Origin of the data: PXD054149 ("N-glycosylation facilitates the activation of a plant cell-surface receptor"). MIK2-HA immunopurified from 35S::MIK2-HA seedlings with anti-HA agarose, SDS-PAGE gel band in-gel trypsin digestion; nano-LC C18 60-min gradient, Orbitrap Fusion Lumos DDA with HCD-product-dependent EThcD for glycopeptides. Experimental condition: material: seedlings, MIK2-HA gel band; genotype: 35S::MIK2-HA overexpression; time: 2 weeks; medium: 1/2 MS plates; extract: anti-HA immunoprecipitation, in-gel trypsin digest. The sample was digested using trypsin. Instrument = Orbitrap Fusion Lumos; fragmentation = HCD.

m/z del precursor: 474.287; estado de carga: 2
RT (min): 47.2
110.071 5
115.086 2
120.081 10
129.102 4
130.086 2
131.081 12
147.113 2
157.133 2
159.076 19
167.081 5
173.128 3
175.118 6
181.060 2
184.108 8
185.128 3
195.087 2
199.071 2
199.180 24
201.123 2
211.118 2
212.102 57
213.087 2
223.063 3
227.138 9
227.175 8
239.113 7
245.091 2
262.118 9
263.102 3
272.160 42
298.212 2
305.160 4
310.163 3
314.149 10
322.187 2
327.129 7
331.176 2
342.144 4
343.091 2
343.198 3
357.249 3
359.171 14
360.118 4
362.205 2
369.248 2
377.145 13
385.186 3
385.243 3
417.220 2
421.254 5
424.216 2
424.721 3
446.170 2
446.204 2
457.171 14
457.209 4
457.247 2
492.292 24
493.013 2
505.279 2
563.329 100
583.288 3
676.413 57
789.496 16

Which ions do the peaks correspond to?
563.329  y(5)
676.413  y(6)
272.160  b(3)
199.180  int. LI-CO
492.292  y(4)
159.076  b(2)
789.496  y(7)
131.081  a(2)
120.081  imm(F)
227.175  int. LI
175.118  y(1)
421.254  y(3)
305.160  y(2)-NH3
357.249  a(4)
185.128  int. AL
385.243  b(4)
298.212  int. ALI
157.133  int. AL-CO
322.187  y(2)
369.248  int. ALIA

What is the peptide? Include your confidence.
SALIAAVFR - 0.99

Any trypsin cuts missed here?
None present.